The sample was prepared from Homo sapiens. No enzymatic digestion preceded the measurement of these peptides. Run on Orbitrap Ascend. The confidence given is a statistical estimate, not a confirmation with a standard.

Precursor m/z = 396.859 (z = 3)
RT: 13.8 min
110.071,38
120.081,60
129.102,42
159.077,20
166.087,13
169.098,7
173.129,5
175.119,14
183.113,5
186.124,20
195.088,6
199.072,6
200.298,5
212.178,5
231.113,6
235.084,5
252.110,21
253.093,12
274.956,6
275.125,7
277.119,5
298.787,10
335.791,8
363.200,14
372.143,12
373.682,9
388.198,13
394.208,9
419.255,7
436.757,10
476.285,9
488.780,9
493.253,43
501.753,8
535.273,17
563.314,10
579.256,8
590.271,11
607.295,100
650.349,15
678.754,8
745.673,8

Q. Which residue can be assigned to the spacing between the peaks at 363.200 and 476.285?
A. The peaks are 113.085 apart, matching leucine or isoleucine (L/I) with residue mass 113.084.

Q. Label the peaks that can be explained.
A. 175.12 (y1), 363.20 (y3), 476.29 (y4), 563.31 (y5), 650.35 (y6), 394.21 (y7^2+), 501.75 (y9^2+), 159.08 (a2), 110.07 (immonium H)

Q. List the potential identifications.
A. DASQHSSLSTR - very high

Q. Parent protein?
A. Thioredoxin domain-containing protein 15 (TXNDC15, Q96J42), residues 246 to 256.

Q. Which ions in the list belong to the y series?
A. y1, y3, y4, y5, y6, y7 and y9.

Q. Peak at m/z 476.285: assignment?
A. The peak at m/z 476.285 is the ion y4, which here means the last 4 residues (LSTR), charge 1+.